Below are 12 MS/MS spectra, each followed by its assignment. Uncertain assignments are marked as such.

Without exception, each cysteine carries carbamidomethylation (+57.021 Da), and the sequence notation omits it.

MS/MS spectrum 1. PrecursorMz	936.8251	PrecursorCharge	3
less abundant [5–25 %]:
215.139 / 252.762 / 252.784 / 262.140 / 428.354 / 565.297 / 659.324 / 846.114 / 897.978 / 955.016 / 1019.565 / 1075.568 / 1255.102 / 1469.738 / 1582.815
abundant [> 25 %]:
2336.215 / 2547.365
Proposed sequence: FDPLWNQIIVGGIEKGESFLGFVDK
Conf.: good, 90%
Assignments:
- 262.140: y2
- 565.297: y5
- 659.324: b5
- 897.978: y17++
- 1075.568: y20++
- 1582.815: b14
- 2336.215: y21
- 2547.365: b23

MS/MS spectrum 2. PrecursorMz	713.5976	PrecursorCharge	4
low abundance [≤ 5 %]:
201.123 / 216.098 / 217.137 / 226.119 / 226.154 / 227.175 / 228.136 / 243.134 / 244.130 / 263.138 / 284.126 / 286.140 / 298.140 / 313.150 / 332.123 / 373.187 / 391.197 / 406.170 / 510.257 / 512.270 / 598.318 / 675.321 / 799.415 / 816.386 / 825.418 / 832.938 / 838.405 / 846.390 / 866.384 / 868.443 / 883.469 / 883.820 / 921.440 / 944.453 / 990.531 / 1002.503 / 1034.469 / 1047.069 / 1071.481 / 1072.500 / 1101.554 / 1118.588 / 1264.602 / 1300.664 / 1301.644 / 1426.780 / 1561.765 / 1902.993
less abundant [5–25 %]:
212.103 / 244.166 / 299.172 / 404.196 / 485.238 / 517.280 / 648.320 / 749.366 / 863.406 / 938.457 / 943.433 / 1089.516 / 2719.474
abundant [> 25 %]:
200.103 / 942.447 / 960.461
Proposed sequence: AQVADINTMDKLFDSIEPNTMLCPK
Conf.: firm, 99%
Assignments:
- 200.103: b2
- 201.123: int SI
- 212.103: int PN
- 216.098: int NT
- 226.154: y2-H2O
- 228.136: int QV
- 243.134: int IE
- 244.130: int DK
- 244.166: y2
- 286.140: int VAD
- 299.172: b3
- 313.150: int PNT
- 404.196: y3
- 485.238: b5
- 517.280: y4
- 598.318: b6
- 648.320: y5
- 749.366: y6
- 816.386: b15-H2O++
- 846.390: y7-NH3
- 863.406: y7
- 942.447: y8-H2O
- 943.433: y8-NH3
- 944.453: b9
- 960.461: y8
- 1071.481: y9-H2O
- 1089.516: y9
- 1300.664: b12

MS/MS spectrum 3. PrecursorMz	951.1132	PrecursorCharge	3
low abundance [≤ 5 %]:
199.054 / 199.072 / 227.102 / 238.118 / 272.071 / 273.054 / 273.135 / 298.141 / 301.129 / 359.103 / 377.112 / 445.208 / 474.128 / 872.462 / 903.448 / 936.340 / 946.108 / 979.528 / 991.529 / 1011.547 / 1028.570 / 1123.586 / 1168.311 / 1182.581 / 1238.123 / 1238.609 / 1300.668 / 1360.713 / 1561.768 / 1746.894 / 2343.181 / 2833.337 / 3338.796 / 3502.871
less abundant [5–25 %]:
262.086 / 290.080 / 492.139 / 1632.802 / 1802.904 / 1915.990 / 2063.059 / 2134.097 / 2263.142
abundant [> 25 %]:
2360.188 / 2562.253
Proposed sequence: CESDPEAFIGIACEMIPLEVVCRR
Conf.: good, 90%
Assignments:
- 227.102: int PE
- 262.086: a2
- 272.071: b2-H2O
- 290.080: b2
- 298.141: int PEA
- 359.103: b3-H2O
- 377.112: b3
- 445.208: int PEAF
- 474.128: b4-H2O
- 492.139: b4
- 936.340: b8
- 1011.547: y8-NH3
- 1028.570: y8
- 1238.123: y21++
- 1561.768: y12
- 1632.802: y13
- 1802.904: y15
- 1915.990: y16
- 2063.059: y17
- 2134.097: y18
- 2263.142: y19
- 2343.181: y20-NH3
- 2360.188: y20
- 2562.253: y22

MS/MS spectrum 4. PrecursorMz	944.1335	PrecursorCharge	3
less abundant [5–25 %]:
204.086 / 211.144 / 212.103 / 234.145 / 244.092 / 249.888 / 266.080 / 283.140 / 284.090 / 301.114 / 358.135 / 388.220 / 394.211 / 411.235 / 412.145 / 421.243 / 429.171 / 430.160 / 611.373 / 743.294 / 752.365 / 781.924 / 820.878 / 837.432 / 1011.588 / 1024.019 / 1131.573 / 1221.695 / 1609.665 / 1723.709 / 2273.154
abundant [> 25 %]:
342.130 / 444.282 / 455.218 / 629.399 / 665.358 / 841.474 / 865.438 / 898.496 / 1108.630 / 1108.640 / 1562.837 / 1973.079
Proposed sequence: none found

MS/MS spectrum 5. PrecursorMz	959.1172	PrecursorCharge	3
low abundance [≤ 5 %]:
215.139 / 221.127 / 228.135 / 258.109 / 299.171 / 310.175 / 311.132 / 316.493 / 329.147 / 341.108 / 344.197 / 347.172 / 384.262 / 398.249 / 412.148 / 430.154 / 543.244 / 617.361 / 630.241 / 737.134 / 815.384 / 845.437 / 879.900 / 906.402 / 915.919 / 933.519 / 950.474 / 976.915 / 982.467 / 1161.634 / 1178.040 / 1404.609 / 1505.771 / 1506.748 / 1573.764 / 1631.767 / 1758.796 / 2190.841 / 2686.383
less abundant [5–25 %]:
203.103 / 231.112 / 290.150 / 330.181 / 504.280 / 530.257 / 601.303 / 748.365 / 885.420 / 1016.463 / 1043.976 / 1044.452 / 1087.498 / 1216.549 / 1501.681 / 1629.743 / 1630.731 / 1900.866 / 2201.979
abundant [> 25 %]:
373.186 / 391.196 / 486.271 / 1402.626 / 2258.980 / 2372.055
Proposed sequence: no reliable match

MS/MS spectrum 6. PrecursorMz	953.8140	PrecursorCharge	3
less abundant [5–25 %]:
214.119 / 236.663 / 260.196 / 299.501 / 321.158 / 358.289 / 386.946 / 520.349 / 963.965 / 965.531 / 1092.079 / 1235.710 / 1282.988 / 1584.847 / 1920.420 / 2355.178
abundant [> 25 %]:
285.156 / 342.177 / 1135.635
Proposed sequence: unassigned

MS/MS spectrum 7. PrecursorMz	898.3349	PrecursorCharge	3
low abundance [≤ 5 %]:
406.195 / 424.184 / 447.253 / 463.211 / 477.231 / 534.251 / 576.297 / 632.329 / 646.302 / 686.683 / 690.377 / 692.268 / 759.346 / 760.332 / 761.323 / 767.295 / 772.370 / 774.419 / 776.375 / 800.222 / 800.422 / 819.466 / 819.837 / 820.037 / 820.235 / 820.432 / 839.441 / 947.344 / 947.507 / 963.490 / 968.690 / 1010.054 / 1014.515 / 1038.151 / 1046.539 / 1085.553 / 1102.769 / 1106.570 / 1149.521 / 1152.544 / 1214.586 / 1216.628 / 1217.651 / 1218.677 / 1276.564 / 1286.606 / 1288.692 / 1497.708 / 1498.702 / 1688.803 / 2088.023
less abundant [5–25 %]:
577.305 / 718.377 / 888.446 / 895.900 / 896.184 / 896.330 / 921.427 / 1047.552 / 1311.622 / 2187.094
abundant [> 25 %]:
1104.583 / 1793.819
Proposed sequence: unknown

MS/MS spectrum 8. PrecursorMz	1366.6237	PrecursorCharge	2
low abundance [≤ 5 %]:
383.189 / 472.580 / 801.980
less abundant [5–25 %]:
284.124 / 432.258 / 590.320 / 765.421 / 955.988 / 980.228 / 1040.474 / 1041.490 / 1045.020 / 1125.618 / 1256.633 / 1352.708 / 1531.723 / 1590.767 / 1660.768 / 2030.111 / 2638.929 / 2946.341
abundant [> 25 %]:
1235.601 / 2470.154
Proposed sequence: none found

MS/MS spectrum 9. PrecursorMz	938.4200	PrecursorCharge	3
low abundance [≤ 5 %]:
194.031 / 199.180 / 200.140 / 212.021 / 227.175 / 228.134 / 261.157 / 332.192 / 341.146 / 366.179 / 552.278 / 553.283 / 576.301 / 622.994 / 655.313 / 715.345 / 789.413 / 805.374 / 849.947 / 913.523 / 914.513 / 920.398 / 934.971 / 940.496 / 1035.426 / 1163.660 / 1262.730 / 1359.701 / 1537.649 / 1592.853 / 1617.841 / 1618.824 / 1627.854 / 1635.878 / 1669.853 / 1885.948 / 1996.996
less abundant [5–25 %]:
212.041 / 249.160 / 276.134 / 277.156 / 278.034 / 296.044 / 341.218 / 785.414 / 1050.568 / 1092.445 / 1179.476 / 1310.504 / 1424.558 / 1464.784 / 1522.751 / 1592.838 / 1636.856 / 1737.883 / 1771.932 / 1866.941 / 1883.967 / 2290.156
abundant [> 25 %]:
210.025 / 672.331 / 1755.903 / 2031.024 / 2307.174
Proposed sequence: no reliable match

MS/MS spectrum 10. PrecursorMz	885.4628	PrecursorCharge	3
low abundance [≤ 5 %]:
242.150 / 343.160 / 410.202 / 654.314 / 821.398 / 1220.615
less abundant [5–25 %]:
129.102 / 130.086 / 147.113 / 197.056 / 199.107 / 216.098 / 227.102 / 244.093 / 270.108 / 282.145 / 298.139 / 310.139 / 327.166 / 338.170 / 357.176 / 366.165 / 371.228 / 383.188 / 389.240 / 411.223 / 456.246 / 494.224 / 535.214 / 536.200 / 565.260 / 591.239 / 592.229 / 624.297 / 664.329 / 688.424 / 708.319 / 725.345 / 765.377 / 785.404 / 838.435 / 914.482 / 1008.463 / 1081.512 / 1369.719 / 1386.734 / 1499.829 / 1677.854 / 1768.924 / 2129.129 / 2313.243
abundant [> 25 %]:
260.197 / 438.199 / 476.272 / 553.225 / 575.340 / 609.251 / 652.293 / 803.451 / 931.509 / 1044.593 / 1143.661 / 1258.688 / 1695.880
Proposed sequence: not identified

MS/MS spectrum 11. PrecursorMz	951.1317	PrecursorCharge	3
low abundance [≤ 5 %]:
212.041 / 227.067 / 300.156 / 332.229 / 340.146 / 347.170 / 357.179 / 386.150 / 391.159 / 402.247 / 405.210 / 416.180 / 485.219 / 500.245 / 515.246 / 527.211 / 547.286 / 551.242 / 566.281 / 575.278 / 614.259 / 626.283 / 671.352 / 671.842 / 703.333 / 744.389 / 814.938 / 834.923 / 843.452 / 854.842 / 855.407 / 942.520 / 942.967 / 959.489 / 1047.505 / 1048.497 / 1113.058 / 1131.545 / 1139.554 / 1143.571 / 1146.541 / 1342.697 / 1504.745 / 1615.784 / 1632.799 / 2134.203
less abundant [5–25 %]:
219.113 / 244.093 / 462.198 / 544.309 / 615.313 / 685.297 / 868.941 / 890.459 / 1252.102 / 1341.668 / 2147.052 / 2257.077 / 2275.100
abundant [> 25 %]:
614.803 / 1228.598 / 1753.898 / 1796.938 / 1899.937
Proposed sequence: no peptide assigned

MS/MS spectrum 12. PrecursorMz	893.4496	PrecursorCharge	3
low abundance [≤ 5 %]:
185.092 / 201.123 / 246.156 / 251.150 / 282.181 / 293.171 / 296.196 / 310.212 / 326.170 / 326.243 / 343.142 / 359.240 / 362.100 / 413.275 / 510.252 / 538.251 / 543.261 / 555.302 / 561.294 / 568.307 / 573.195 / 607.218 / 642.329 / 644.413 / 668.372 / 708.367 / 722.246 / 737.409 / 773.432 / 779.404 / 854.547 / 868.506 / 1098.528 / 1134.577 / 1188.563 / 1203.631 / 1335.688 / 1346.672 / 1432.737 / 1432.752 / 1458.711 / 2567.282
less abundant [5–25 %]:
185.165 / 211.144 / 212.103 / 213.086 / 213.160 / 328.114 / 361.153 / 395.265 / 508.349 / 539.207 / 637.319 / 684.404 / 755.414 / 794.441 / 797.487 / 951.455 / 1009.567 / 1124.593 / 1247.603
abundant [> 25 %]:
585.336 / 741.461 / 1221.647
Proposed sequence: NRASLNIVDYSVSQTSLEQVNNAR
Conf.: tentative, 45%
Assignments:
- 246.156: y2
- 868.506: b8
- 1346.672: y12

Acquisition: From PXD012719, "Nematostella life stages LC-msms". Sample organism: Nematostella vectensis. Proteins were digested with trypsin. MS instrument: Q Exactive. Fragment peaks have been charge-reduced to 1+ wherever their charge could be determined.